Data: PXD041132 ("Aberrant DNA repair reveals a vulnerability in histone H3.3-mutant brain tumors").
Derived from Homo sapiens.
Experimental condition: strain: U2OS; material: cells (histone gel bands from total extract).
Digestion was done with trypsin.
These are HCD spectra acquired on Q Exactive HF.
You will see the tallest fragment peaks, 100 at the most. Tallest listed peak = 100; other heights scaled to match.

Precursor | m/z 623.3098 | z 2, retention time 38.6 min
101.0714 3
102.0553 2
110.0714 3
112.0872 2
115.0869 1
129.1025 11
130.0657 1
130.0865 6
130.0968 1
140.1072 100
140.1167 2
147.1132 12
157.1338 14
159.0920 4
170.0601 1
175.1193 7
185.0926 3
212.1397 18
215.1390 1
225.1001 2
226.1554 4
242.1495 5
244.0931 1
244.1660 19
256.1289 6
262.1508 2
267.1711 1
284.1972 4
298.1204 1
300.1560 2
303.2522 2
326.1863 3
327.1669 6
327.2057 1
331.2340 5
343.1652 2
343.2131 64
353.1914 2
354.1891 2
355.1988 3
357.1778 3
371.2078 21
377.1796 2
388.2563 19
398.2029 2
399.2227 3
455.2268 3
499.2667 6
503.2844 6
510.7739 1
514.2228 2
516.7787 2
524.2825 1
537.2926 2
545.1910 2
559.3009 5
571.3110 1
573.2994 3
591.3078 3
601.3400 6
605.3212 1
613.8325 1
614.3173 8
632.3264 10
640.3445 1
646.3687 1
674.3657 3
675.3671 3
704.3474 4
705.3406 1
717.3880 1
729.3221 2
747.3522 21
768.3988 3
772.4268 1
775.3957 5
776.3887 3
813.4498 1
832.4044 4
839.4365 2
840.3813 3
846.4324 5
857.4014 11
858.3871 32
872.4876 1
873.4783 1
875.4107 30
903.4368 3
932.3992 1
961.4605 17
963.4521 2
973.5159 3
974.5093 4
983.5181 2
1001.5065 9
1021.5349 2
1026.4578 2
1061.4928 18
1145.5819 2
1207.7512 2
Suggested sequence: K(prop)WQDEDGK(prop)K [90%]
Mods: propionylation on K1 and propionylation on K8 | Precursor mass error: +1.1 ppm | Matched intensity: 48% | Backbone bonds with an ion: 8 of 8 | Protein: Large ribosomal subunit protein uL3 (RPL3, P39023) | Location: 136-144 | Residues the ladder does not order: none
Fragment matches: y1+ = 147.1132; y2+ = 331.2340; y3+ = 388.2563; y4+ = 503.2844; y5+ = 632.3264; y6+ = 747.3522; y7+ = 875.4107; y8+ = 1061.4928; b2+ = 371.2078; b3+ = 499.2667; y1-H2O+ = 129.1025; y1-NH3+ = 130.0865; y5-H2O+ = 614.3173; y7-H2O+ = 857.4014; y7-NH3+ = 858.3871; a1+ = 157.1338; a2+ = 343.2131; internal GK(prop) = 242.1495; internal QD = 244.0931; internal DGK(prop) = 357.1778; Q immonium = 101.0714; E immonium = 102.0553; W immonium = 159.0920